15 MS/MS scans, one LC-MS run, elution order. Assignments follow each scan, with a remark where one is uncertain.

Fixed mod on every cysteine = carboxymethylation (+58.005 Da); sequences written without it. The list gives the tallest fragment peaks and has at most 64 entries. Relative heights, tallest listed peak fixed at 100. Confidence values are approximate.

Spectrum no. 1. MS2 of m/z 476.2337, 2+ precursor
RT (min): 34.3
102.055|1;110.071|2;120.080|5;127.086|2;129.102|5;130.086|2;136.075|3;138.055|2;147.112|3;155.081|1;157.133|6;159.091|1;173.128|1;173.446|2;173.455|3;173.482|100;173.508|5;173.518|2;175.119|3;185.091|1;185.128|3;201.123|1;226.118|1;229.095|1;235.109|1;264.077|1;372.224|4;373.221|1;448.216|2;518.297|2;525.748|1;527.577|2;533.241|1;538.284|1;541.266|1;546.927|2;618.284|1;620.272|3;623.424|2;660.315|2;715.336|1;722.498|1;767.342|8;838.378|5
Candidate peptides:
1) IAFSCPQK (confidence 99%)
Intensity explained: 23%; Order not fixed by the main ion series: P6-Q7
Assignments: F immonium 120.080; y1-H2O 129.102; y1-NH3 130.086; y1 147.112; a2 157.133; b2 185.128; y3 372.224; y4 533.241; y5 620.272; y6 767.342; y7 838.378

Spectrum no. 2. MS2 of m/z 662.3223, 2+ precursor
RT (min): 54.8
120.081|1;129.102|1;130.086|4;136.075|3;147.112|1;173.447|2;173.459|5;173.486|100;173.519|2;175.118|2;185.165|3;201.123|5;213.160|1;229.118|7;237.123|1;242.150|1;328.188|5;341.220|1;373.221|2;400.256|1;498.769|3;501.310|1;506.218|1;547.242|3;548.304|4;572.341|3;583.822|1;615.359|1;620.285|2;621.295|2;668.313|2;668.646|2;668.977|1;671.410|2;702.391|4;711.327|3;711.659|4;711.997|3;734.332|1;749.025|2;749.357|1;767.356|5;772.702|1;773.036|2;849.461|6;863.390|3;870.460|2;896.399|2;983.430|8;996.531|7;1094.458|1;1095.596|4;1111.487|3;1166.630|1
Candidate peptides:
1) VLQSEFCNAVR (confidence 90%)
Intensity explained: 14%; Order not fixed by the main ion series: V1-L2, C7-V10
Assignments: F immonium 120.081; y1 175.118; a2 185.165; b2 213.160; b3 341.220; y9-H2O(2+) 547.242; y5 620.285; y6 767.356; y7 896.399; y8 983.430; y9-NH3 1094.458; y9 1111.487

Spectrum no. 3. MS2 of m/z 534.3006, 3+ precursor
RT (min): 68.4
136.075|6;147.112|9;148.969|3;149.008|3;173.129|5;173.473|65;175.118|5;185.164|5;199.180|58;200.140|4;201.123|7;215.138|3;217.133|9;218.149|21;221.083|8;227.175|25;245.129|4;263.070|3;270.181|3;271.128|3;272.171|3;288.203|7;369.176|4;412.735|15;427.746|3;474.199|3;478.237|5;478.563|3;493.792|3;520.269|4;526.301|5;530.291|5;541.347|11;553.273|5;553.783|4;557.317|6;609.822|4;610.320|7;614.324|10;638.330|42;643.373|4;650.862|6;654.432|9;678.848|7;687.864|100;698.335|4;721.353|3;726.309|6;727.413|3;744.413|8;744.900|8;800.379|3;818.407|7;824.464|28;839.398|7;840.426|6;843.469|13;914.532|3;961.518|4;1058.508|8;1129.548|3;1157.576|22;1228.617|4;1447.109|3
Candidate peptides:
1) LIVGLMRPPAYGDAK (confidence 99%)
Intensity explained: 47%; Order not fixed by the main ion series: M6-R7, P9-D13
Assignments: Y immonium 136.075; y1 147.112; a2 199.180; y2-H2O 200.140; y2-NH3 201.123; y2 218.149; b2 227.175; internal IVG 270.181; y10(2+) 553.273; y11(2+) 609.822; y12(2+) 638.330; y13-H2O(2+) 678.848; y13(2+) 687.864; y7 721.353; y14(2+) 744.413; y8-H2O 800.379; y8 818.407

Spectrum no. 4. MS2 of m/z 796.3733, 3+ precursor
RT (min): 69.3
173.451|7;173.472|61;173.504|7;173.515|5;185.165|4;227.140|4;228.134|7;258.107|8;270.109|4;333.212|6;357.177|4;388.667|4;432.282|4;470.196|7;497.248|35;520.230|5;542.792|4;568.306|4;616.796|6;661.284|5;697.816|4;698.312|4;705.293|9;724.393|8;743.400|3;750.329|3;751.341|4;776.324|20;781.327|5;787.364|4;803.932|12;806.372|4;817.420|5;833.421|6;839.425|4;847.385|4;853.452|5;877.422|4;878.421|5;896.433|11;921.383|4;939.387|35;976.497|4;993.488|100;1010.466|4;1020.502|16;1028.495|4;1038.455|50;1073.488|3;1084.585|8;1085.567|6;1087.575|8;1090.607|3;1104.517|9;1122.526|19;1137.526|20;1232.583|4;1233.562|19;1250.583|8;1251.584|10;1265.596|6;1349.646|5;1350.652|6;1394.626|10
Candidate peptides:
1) KDGSCGVAYVVQEPGDYEVSVK (confidence 99%)
Intensity explained: 69%; Order not fixed by the main ion series: K1-V7, Y17-E18, S20-K22
Assignments: internal VQ 228.134; internal QE 258.107; internal PGD 270.109; y3 333.212; internal VQE 357.177; b8(2+) 388.667; y4 432.282; b9(2+) 470.196; y9(2+) 497.248; y11-H2O(2+) 616.796; internal PGDYEV 661.284; b13(2+) 697.816; b13(2+) M+1 698.312; b7 705.293; y6 724.393; b8 776.324; y7 839.425; y8-H2O 878.421; y8 896.433; b9-H2O 921.383; b9 939.387; y9 993.488; a10 1010.466; b10 1038.455; y10-H2O 1104.517; y10 1122.526; b11 1137.526; y11-H2O 1232.583; y11-NH3 1233.562; y11 1250.583; y11 M+1 1251.584; b12 1265.596; y12 1349.646; y12 M+1 1350.652; b13 1394.626

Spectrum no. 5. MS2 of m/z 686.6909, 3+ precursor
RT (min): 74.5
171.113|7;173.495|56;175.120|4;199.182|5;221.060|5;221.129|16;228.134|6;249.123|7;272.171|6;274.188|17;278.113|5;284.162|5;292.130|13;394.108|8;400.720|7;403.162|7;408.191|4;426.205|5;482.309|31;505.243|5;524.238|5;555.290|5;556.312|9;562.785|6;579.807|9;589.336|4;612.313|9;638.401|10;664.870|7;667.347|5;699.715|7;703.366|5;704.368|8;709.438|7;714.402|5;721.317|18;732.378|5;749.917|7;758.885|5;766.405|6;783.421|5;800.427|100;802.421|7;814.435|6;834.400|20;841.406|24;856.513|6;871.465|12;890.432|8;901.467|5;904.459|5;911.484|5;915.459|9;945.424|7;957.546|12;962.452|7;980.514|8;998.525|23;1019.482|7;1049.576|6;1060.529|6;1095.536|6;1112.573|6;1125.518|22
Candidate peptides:
1) GVATNIQVYNPTPNSLDVR (confidence 99%)
Intensity explained: 34%; Order not fixed by the main ion series: G1-A3, T4-I6, Q7-V8, S15-D17
Assignments: y1 175.120; b3 228.134; y2 274.188; y7(2+) 400.720; b5-NH3 426.205; internal QVYN 505.243; b6 556.312; y5 589.336; b7-NH3 667.347; y6 703.366; b8-NH3 766.405; b8 783.421; y7 800.427; y8 901.467; y9-H2O 980.514; y9 998.525; b10 1060.529; y10-NH3 1095.536; y10 1112.573
Likely co-fragmented peptide: TFYQIGDSWEK (2+), giving b2 249.123; y6 721.317; y7 834.400; y8 962.452; y9 1125.518

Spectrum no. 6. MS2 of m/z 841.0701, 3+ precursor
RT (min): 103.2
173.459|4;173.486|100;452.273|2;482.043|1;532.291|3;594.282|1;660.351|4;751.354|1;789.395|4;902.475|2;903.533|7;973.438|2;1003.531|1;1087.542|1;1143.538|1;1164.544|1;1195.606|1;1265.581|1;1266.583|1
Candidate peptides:
1) AVPFVEGEDAQITCTIEGAPYPR (confidence 90%)
Intensity explained: 14%; Order not fixed by the main ion series: A1-Q11, G18-A19, P20-R23
Assignments: y4 532.291; y6 660.351; y7 789.395; y8 902.475; y9 1003.531; b11 1143.538; y10 1164.544; y11 1265.581; y11 M+1 1266.583

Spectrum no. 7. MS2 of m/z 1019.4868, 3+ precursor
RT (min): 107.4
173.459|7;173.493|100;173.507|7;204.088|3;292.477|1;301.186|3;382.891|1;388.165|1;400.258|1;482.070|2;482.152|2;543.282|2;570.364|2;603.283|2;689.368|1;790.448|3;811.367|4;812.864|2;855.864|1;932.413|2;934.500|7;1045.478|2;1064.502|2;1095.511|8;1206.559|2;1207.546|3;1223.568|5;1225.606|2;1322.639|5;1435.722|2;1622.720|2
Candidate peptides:
1) LSVDQDEYIESENVIVQCGSGYGLVGPK (confidence 90%)
Intensity explained: 25%; Order not fixed by the main ion series: L1-Q5, D6-V14, G19-S20, G21-Y22, G23-L24, G26-K28
Assignments: y3 301.186; y4 400.258; b5 543.282; y6 570.364; y12-H2O(2+) 603.283; y8 790.448; b8-H2O 932.413; y10 934.500; b9-H2O 1045.478; y11 1095.511; y12-NH3 1206.559; y12 1223.568; y13 1322.639; y14 1435.722

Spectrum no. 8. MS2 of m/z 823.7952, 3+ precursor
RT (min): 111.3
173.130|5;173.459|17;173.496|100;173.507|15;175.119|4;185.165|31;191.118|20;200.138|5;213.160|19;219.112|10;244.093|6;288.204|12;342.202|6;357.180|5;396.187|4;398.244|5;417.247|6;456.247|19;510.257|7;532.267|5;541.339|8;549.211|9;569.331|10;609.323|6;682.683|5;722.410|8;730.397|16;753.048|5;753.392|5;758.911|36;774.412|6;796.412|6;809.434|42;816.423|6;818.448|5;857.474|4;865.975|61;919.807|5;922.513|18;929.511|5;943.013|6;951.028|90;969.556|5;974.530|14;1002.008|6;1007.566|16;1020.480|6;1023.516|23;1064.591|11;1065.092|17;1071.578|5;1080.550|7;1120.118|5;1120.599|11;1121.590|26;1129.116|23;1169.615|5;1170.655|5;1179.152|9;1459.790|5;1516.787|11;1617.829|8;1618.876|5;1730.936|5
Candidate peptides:
1) IVENLGILTGPQLFSLNKDELR (confidence 99%)
Intensity explained: 64%; Order not fixed by the main ion series: I1-V2, P11-L13, S15-L16, N17-K18
Assignments: y1 175.119; a2 185.165; b2 213.160; internal EN 244.093; y2 288.204; b3 342.202; internal ENL 357.180; y3 417.247; b4 456.247; y4 532.267; b5 569.331; b6-NH3 609.323; b7-NH3 722.410; y12(2+) 730.397; y13(2+) 758.911; y6 774.412; y14(2+) 809.434; y15-NH3(2+) 857.474; y15(2+) 865.975; y16(2+) 922.513; y17(2+) 951.028; b18(2+) 969.556; y8 974.530; y18(2+) 1007.566; y19(2+) 1064.591; y19(2+) M+1 1065.092; y20-H2O(2+) 1120.118; y20-NH3(2+) 1120.599; y9 1121.590; y20(2+) 1129.116; y12 1459.790; y13 1516.787; y14 1617.829; y15 1730.936

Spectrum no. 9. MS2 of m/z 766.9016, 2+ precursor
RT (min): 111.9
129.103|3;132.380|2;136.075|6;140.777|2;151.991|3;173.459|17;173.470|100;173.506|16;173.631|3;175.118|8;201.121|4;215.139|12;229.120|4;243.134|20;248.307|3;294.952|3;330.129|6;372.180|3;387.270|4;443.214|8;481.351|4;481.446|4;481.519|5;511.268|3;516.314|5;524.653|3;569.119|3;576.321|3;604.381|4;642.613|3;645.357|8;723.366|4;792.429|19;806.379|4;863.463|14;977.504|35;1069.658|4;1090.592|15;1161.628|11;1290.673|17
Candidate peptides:
1) IEEALNAFEELVR (confidence 99%)
Intensity explained: 48%; Source protein: Aspartyl/asparaginyl beta-hydroxylase (ASPH, A0A8D0UPP9); Protein positions: 402-414; Taxon: Sus scrofa; Order not fixed by the main ion series: I1-E2, L11-V12
Assignments: y1 175.118; a2 215.139; b2 243.134; internal EEA 330.129; b3 372.180; y3 387.270; b4 443.214; y4 516.314; y5 645.357; b7-H2O 723.366; y6 792.429; y7 863.463; y8 977.504; y9 1090.592; y10 1161.628; y11 1290.673

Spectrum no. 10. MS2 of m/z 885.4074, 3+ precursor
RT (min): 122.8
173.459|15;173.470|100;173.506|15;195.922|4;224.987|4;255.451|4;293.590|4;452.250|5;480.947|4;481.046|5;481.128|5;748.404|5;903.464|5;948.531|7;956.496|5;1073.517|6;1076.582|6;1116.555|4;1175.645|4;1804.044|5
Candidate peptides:
1) CVPVVCDSSQESEVQSLFQQVAR (confidence 60%)
Assignments: y6 748.404; y8 948.531; y9 1076.582; y10 1175.645

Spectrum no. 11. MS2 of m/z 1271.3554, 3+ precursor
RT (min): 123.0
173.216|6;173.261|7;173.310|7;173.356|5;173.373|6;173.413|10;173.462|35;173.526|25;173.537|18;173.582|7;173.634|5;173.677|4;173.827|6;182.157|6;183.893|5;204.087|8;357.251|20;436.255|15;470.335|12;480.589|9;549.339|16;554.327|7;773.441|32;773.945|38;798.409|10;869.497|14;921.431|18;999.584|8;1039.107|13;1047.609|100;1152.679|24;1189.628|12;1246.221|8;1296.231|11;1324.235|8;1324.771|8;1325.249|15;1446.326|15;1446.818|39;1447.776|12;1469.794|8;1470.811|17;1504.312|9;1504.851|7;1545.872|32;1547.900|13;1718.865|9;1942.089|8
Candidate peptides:
1) LSSSFGNLDPFGTGQPLPPLQIPQQTAQHSVVLPLK (confidence 60%)
Assignments: y3 357.251; internal QPLP 436.255; y4 470.335; internal PPLQI 549.339; y14(2+) 773.441; y14(2+) M+1 773.945; b9 921.431; y19-NH3(2+) 1039.107; y19(2+) 1047.609; y21(2+) 1152.679; y27(2+) 1446.326; y27(2+) M+1 1446.818; y14 1545.872; b17 1718.865

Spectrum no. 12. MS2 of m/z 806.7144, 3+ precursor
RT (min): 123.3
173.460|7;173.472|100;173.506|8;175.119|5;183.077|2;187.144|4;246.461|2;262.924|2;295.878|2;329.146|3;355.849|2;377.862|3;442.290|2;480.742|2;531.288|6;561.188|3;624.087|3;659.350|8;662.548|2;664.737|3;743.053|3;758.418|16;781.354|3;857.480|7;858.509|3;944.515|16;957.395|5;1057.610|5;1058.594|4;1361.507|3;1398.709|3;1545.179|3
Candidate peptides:
1) AQEACGPLEMDSALSVVQNLER (confidence 90%)
Intensity explained: 32%; Order not fixed by the main ion series: A1-E3, A4-C5, G6-E9, M10-A13, N19-E21
Assignments: y1 175.119; b2-NH3 183.077; b3 329.146; y4 531.288; b5 561.188; y5 659.350; y6 758.418; y7 857.480; y8 944.515; b9 957.395; y9 1057.610

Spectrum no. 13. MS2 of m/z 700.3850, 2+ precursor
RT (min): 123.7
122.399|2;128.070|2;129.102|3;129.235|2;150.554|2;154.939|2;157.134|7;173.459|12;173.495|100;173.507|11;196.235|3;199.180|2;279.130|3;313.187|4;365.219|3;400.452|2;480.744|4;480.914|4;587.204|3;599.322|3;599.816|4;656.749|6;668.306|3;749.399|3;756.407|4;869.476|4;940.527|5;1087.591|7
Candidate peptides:
1) AIQFALDYLFAK (confidence 90%)
Intensity explained: 21%; Order not fixed by the main ion series: A1-Q3, D7-L9, F10-K12
Assignments: y1-H2O 129.102; a2 157.134; b3 313.187; y3 365.219; y10-H2O(2+) 599.322; y10-NH3(2+) 599.816; y6 756.407; y7 869.476; y8 940.527; y9 1087.591

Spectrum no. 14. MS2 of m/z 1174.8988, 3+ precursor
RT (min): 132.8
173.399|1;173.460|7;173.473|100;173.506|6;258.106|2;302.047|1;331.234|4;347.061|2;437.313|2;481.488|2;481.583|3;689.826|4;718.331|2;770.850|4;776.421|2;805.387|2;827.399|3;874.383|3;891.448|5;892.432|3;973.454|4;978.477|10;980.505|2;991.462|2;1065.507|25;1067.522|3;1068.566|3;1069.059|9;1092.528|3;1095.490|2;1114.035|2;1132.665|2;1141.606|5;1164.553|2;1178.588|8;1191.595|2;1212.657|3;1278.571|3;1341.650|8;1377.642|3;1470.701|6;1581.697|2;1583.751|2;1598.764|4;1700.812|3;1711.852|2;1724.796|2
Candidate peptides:
1) VISDTSDSSVTADVYLASLQEYISSDDTTQAIK (confidence 90%)
Intensity explained: 33%; Order not fixed by the main ion series: V1-D7, S8-V10, T11-D13, Y15-A17, D27-Q30, A31-K33
Assignments: y3 331.234; b7 718.331; y7 776.421; b9-H2O 874.383; y8 891.448; b10-H2O 973.454; y9 978.477; b10 991.462; y10 1065.507; y11 1178.588; b13 1278.571; y12 1341.650; b14 1377.642; y13 1470.701; y14 1598.764; y15 1711.852; b17 1724.796

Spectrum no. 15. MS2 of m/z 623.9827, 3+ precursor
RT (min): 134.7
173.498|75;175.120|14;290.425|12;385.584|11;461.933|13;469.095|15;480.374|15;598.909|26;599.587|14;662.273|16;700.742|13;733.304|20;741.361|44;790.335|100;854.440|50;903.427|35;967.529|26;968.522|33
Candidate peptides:
1) HLDFLDILLGAQDEDR (confidence 90%)
Intensity explained: 57%; Order not fixed by the main ion series: H1-D6, Q12-D15
Assignments: y1 175.120; y5 662.273; y6 733.304; b6 741.361; y7 790.335; b7 854.440; y8 903.427; b8 967.529

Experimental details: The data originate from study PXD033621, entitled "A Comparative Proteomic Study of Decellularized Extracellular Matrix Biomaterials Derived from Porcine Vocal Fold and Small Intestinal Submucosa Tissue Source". The origin of the sample is Sus scrofa. The study compares the proteomes of decellularized extracellular matrix (dECM) biomaterials from two porcine tissue sources. Native vocal fold tissue, vocal fold dECM, and a commercial small intestinal submucosa dECM were each analysed in six runs. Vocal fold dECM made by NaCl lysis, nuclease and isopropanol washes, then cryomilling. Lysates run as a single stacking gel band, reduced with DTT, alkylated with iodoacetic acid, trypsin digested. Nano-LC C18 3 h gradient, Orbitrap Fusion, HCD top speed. Recorded for this sample: material: vocal fold; treatment: decellularized. Digest: trypsin. Data were collected on Orbitrap Fusion.